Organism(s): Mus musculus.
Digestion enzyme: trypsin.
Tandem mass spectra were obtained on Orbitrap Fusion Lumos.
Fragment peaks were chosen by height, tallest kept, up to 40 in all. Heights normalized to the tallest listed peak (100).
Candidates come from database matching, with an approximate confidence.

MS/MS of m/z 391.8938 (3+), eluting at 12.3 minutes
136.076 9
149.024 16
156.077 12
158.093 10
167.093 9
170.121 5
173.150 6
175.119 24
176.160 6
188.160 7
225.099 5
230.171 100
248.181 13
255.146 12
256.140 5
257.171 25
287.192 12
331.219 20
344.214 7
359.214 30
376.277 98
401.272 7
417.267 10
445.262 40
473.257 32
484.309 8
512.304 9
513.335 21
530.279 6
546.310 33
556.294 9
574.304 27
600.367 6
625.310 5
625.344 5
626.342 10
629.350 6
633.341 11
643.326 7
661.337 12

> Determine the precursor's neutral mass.
First m/z − 1.00728, then × 3: 1172.660 Da.

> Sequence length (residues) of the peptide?
The peptide is 7 residues long.

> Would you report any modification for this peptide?
Yes: a TMT 6/10/11-plex tag on the N-terminus and a TMT 6/10/11-plex tag on K7.

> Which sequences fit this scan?
1. [TMT6plex]-AGESSHK[TMT6plex] (probable, 90%)

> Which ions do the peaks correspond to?
230.171 (tag ion) | 257.171 (y2(2+)) | 376.277 (y1) | 513.335 (y2) | 546.310 (a4) | 556.294 (b4-H2O) | 574.304 (b4) | 600.367 (y3) | 633.341 (a5) | 643.326 (b5-H2O) | 661.337 (b5)

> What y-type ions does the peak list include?
y1, y2 and y3.